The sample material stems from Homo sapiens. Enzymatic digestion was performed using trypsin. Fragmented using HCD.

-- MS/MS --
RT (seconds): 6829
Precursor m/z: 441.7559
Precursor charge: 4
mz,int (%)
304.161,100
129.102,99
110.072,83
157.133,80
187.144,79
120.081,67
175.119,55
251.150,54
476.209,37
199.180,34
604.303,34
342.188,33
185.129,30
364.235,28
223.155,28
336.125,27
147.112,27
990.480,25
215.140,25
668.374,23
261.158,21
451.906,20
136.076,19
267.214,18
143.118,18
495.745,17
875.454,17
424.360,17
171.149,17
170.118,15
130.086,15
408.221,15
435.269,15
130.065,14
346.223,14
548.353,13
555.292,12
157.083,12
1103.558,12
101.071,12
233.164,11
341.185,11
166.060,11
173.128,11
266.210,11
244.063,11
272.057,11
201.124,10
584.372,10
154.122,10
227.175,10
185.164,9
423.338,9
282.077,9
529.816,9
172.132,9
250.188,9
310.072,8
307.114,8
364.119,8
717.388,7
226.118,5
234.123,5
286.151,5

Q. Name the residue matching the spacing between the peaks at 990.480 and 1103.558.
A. The residue matching the gap of 113.078 is leucine or isoleucine (L/I), residue mass 113.084.

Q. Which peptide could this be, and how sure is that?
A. LAILHLIN[Deamidated]GTIKGDER
Confidence in the match: near certain
Lower-ranked matches: none found

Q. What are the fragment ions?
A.
110.072,imm. H
157.133,a2+
175.119,y1+
185.129,b2+
286.151,y2-H2O+
304.161,y2+
364.235,ILH internal
435.269,AILH internal
451.906,y12+++
476.209,y4+
495.745,y9++
548.353,b5+
604.303,y5+
717.388,y6+
875.454,y8+
990.480,y9+
1103.558,y10+

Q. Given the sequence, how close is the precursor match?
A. Theoretical m/z = 441.7558, thus error = +0.2 ppm.

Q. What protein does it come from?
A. Protein virilizer homolog (VIRMA, Q69YN4), residues 1240 to 1255.